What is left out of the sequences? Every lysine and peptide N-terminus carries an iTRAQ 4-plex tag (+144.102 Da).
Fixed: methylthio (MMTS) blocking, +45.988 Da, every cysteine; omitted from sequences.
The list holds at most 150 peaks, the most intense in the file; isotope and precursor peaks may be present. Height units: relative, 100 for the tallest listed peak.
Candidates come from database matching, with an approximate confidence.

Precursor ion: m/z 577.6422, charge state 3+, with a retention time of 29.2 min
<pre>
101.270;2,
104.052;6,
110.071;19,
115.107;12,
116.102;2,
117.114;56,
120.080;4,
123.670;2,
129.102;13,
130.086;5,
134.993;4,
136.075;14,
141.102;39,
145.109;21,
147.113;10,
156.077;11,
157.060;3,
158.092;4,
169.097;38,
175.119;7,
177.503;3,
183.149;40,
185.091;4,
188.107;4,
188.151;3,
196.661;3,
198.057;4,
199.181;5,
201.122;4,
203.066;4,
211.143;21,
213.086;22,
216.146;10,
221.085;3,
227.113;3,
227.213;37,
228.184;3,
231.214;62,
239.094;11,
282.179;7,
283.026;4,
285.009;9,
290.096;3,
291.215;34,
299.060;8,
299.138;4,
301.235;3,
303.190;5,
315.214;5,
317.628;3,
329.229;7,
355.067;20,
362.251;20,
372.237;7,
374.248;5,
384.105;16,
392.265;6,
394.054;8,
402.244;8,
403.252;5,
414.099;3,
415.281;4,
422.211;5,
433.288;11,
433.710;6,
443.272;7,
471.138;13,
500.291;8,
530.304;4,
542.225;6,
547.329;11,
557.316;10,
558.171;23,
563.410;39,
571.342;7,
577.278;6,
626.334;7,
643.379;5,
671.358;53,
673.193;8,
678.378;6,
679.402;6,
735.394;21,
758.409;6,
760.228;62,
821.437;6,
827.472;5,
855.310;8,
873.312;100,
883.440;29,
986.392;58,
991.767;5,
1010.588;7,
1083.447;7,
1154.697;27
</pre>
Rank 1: GLGAGGNPDIGMNAAK
Chance of being right: 99%
Not ruled out: n/a
Mods: only the fixed ones
Molecular formula: C67[13C]6H123N21[15N]2O23S
Precursor mass error: +1.3 ppm
Share of listed intensity explained: 25%
Bond coverage: 13 of 15
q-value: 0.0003
Observed mass: 1729.905 Da
Order taken from the database: G1-L2, P8-D9
Matched peaks: 104.052: M immonium, 115.107: reporter ion, 116.102: reporter ion, 117.114: reporter ion, 145.109: tag ion, 291.215: y1, 315.214: b2, 362.251: y2, 372.237: b3, 415.281: y3-H2O, 433.288: y3, 443.272: b4, 500.291: b5, 530.304: y4-NH3, 547.329: y4, 557.316: b6, 671.358: b7, 678.378: y5, 735.394: y6, 883.440: b9

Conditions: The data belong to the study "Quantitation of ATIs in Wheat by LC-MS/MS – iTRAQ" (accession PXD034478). The study covers Triticum aestivum and Triticum turgidum subsp. durum. The sample: material: wholemeal flour (grain); extract: total extractable protein (50% 1-propanol, Tris-HCl, DTT), tryptic peptides; itraq mix: control cultivar (114, 116) and ATI-silenced line (115, 117). Digestion was done with trypsin. Source instrument: Q Exactive HF.